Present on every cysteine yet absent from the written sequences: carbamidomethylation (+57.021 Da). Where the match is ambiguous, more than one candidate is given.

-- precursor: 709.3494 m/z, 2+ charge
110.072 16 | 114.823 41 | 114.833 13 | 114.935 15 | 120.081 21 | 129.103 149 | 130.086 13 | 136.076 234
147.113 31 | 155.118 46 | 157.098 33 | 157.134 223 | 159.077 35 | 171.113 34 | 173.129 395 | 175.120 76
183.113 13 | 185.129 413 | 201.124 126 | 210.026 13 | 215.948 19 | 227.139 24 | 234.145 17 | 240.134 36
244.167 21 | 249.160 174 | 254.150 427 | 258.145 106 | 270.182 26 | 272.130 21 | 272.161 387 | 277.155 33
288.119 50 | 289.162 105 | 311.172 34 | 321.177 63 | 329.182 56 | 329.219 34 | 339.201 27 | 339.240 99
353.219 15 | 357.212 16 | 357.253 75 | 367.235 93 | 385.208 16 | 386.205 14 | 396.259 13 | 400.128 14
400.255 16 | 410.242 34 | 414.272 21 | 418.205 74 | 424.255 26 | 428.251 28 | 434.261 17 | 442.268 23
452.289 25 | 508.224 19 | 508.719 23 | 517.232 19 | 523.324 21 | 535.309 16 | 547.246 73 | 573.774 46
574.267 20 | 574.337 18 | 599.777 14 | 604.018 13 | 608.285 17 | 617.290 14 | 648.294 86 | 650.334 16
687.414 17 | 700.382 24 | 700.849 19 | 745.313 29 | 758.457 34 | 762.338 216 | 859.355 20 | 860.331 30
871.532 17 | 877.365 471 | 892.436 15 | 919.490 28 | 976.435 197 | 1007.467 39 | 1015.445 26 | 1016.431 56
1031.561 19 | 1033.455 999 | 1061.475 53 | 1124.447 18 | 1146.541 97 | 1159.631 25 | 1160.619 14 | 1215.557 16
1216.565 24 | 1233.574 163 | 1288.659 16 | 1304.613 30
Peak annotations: 129.103 int(GV-CO), 157.098 int(GV), 157.134 a2, 159.077 int(AS), 171.113 int(IG), 173.129 int(SI-CO), 175.120 y1, 183.113 int(SI-H2O), 185.129 b2, 201.124 int(SI), 244.167 a3, 254.150 b3-H2O, 270.182 int(IGV), 272.161 b3, 289.162 y2, 329.182 int(ASIG), 357.212 int(SIGV), 367.235 b4-H2O, 385.208 int(IGVD), 414.272 a5, 418.205 y3, 424.255 b5-H2O, 442.268 b5, 508.224 y9-H2O++, 508.719 y9-NH3++, 517.232 y9++, 523.324 b6-H2O, 547.246 y4, 573.774 y10++, 608.285 y11-H2O++, 617.290 y11++, 648.294 y5, 745.313 y6-NH3, 762.338 y6, 859.355 y7-H2O, 877.365 y7, 976.435 y8, 1015.445 y9-H2O, 1016.431 y9-NH3, 1033.455 y9, 1146.541 y10, 1215.557 y11-H2O, 1233.574 y11, 1304.613 y12
Peptide candidates: {"LASIGVDNTEENR": "99%"}
PTMs: none; Precursor error: -0.2 ppm; Share of listed intensity explained: 74%; Bonds covered: 12 of 12; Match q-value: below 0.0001; Source protein: Fructose-bisphosphate aldolase (FBA1, D7FNZ9); Position in protein: 78-90; Protein's organism: Ectocarpus siliculosus; Residues the ladder does not order: none
Another precursor seems to contribute: KEQCLALGTQLR, 2+, precursor 708.89. Ions: 258.145 b2, 386.205 b3, 687.414 y6, 758.457 y7, 871.532 y8, 1159.631 y10

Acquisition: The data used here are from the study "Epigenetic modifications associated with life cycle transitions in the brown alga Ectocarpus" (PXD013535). The origin of the sample is Ectocarpus siliculosus. The enzyme used for digestion was trypsin. Fragmentation was carried out by HCD, with Q Exactive HF-X as the instrument.